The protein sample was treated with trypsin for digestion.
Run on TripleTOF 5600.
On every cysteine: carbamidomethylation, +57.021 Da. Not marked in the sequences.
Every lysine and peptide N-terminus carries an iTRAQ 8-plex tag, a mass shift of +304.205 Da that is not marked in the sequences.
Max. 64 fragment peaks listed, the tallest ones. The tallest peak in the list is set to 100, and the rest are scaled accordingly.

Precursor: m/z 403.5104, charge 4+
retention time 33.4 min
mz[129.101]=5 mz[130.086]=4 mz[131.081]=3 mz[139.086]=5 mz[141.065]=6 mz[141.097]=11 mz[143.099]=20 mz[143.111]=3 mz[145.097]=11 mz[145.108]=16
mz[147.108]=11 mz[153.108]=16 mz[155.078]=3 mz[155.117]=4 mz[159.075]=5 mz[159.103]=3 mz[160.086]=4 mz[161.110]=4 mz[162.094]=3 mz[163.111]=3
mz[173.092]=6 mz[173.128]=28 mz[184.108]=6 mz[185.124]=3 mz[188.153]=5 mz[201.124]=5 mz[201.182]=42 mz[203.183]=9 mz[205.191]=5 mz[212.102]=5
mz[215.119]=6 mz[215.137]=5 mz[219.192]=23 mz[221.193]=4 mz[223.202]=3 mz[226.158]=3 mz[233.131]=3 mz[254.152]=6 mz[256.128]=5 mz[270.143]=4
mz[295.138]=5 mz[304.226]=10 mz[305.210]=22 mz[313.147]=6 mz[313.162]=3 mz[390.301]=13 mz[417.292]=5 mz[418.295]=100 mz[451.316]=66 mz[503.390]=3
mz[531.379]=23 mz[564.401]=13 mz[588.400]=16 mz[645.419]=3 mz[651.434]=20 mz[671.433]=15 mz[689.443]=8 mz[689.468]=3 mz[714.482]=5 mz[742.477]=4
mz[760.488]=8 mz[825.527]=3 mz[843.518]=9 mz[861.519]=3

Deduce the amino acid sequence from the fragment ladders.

A neutral mass of 1610.012 Da follows from the precursor at m/z 403.5104 with charge 4+.

y ladder as read from the C-terminus, with water plus a proton (19.018) as the base:
y1 451.316: +432.298 = K(+304.21)
y2 564.401: +113.085 = L/I
y3 651.434: +87.033 = S
Spacing between the final y ion and MH+: 959.59 = an unassigned stretch

b series (read from the N-terminus; start 1.007, a proton):
b1 418.295: +417.288 = L/I with the terminal +304.21
b2 531.379: +113.084 = L/I
b3 588.400: +57.021 = G
b4 689.443: +101.043 = T
b5 760.488: +71.045 = A

b 760.488 plus y 651.434 differs from the neutral mass plus two protons by 200.11 = a gap that fits L/I + S, or T + V (order open)

Combined: LLGTA<gap 200.11>SLK. These steps give only the mass of each gap. Leu and Ile weigh the same, so both are written L.

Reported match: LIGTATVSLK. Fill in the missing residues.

200.11: TV, 200.116 by calculation
Its calculated mass is 1610.023 Da, and the precursor gives 1610.012.

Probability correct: 0.99
Assigned peaks:
  451.32 y1
  564.40 y2
  651.43 y3
  418.30 b1
  531.38 b2
  588.40 b3
  689.44 b4
  760.49 b5
  671.43 b4-H2O
  742.48 b5-H2O
  843.52 b6-H2O
  390.30 a1
  503.39 a2
  131.08 int GT-CO
  141.07 int GT-H2O
  145.10 int TA-CO
  159.08 int GT
  173.09 int TA
  173.13 int TV-CO
  201.12 int TV
  305.21 intact tag